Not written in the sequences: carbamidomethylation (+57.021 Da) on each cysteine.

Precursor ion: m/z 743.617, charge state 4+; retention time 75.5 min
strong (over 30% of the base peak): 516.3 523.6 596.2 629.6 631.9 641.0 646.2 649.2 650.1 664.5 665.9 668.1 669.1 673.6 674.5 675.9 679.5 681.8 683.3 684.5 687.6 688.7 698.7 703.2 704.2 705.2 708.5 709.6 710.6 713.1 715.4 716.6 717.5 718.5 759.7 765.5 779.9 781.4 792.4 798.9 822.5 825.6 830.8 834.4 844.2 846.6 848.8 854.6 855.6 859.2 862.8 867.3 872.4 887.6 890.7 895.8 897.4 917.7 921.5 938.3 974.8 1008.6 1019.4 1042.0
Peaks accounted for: y7 at 765.5, y8 at 822.5, y13++ at 668.1, y14++ at 717.5, y15++ at 798.9
Best hit: MRECDGLTDALLYVIQSALGSSEIDSK
Reliability: fairly high, 90%
Alternative assignments: none
Mods: only the fixed ones
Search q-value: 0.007
Neutral mass: 2970.439 Da
Stretches of unproven order: M1-L12, I15-L19, S21-K27

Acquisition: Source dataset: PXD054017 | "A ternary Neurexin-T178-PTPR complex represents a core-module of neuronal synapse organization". Species in the dataset: Mus musculus and Rattus norvegicus. The sample: material: brain membrane fraction; treatment: affinity purification with anti-TAFA1; method: Orbitrap Elite, CID top10. Proteins were proteolysed with trypsin. MS2 fragmentation method: CID. Low-resolution MS/MS; allow 0.5 m/z on fragment masses.